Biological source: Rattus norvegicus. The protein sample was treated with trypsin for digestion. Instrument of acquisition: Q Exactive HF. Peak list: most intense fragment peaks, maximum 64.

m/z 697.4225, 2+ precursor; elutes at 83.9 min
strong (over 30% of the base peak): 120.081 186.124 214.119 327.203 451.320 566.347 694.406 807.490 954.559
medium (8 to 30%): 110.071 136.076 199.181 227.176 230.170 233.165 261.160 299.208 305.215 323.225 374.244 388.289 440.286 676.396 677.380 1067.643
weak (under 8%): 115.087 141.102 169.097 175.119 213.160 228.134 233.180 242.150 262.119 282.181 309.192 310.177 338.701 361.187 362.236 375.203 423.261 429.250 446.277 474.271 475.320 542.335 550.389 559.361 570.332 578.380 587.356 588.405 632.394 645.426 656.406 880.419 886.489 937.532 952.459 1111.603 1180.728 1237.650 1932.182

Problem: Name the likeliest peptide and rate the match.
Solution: NVLLFLQDK[TMTpro]
Conf.: high, 99%

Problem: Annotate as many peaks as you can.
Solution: 451.320 y1, 566.347 y2, 694.406 y3, 807.490 y4, 954.559 y5, 1067.643 y6, 1180.728 y7, 214.119 b2, 327.203 b3, 440.286 b4, 587.356 b5, 676.396 y3-H2O, 677.380 y3-NH3, 937.532 y5-NH3, 309.192 b3-H2O, 310.177 b3-NH3, 423.261 b4-NH3, 570.332 b5-NH3, 186.124 a2, 299.208 a3, 559.361 a5, 199.181 int LL-CO, 213.160 int VL, 227.176 int LL, 233.165 int LF-CO, 242.150 int LQ, 261.160 int LF, 374.244 int LLF, 120.081 imm F, 305.215 intact tag